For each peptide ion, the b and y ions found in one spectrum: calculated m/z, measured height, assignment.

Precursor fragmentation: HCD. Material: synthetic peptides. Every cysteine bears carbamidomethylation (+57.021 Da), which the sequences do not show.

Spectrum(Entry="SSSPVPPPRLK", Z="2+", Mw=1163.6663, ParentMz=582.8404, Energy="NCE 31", peakList=[(262.103, 1, "b3"), (305.705, 2, "y5 2+"), (354.232, 54, "y6 2+"), (359.156, 7, "b4"), (403.766, 1, "y7 2+"), (452.292, 5, "y8 2+"), (458.225, 6, "b5"), (495.808, 4, "y9 2+"), (513.351, 3, "y4"), (610.404, 10, "y5"), (707.456, 100, "y6"), (806.525, 4, "y7"), (903.577, 10, "y8"), (990.609, 1, "y9")])

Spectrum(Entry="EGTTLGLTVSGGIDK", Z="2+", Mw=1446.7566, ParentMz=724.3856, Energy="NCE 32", peakList=[(147.113, 4, "y1"), (187.071, 5, "b2"), (262.140, 11, "y2"), (288.119, 5, "b3"), (375.224, 3, "y3"), (389.167, 4, "b4"), (432.245, 7, "y4"), (489.267, 15, "y5"), (502.251, 2, "b5"), (559.272, 2, "b6"), (576.299, 35, "y6"), (672.356, 1, "b7"), (675.367, 17, "y7"), (776.415, 46, "y8"), (889.499, 18, "y9"), (946.520, 100, "y10"), (1059.604, 25, "y11"), (1160.652, 10, "y12")])

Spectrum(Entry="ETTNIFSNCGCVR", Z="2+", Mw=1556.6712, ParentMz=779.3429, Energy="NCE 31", peakList=[(175.119, 7, "y1"), (231.098, 5, "b2"), (274.187, 3, "y2"), (332.145, 2, "b3"), (383.160, 4, "y6 2+"), (434.218, 2, "y3"), (446.188, 8, "b4"), (491.239, 7, "y4"), (559.272, 6, "b5"), (651.270, 10, "y5"), (765.313, 14, "y6"), (852.345, 52, "y7"), (999.414, 100, "y8"), (1112.498, 15, "y9"), (1226.541, 9, "y10"), (1327.588, 4, "y11")])

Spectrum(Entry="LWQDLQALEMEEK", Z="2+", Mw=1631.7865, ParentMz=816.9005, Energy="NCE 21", peakList=[(147.113, 8, "y1"), (276.155, 15, "y2"), (300.171, 100, "b2"), (405.198, 17, "y3"), (428.229, 35, "b3"), (536.238, 33, "y4"), (543.256, 27, "b4"), (656.340, 39, "b5"), (665.281, 44, "y5"), (667.319, 71, "y11 2+"), (760.359, 41, "y12 2+"), (778.365, 35, "y6"), (784.399, 32, "b6"), (849.402, 72, "y7"), (855.436, 23, "b7"), (968.520, 20, "b8"), (977.461, 70, "y8"), (1090.545, 26, "y9"), (1097.563, 17, "b9"), (1205.572, 67, "y10"), (1228.603, 8, "b10"), (1333.630, 88, "y11"), (1357.646, 5, "b11"), (1486.688, 3, "b12")])